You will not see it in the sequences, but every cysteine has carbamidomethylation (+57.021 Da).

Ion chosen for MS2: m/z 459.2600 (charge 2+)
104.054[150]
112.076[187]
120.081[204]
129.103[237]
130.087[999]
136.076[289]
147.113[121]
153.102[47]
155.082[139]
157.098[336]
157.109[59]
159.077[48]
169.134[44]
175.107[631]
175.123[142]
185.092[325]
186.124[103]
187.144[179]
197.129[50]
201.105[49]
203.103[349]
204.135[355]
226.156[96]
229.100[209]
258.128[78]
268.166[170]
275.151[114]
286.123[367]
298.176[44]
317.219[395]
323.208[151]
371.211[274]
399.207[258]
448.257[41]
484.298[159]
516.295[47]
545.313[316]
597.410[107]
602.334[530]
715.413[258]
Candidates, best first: {"TTLGPMIGK": "confident, 99%"}
Molecular formula: C40H72N10O12S
Calculated monoisotopic mass: 916.5052 Da
Bonds covered: 7 of 8
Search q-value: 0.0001
Organism: Neurospora crassa
Measured neutral mass: 916.505 Da
Marked peaks: M immonium = 104.054 | y1-H2O = 129.103 | y1-NH3 = 130.087 | y1 = 147.113 | GP internal = 155.082 | a2 = 175.107 | b2-H2O = 185.092 | y2-H2O = 186.124 | PM-CO internal = 201.105 | b2 = 203.103 | y2 = 204.135 | PM internal = 229.100 | LGP internal = 268.166 | GPM internal = 286.123 | b3-H2O = 298.176 | y3 = 317.219 | LGPM internal = 399.207 | y4 = 448.257 | y5 = 545.313 | y6 = 602.334 | y7 = 715.413

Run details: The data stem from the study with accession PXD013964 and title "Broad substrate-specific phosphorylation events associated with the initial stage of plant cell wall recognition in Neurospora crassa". The sample was sourced from Neurospora crassa. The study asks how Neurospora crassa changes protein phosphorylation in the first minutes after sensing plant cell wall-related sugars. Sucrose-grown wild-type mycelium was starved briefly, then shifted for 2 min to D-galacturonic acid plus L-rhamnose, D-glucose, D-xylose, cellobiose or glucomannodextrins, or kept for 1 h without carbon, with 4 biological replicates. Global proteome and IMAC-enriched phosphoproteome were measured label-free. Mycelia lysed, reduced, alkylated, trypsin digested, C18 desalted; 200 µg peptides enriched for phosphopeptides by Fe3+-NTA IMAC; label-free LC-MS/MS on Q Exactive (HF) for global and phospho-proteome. Experimental condition: strain: FGSC 2489; genotype: wild type; medium: Vogel's salts, pre-grown on 2% sucrose; treatment: D-xylose; dose: 2 mM; time: 2 minute. The digesting enzyme was trypsin.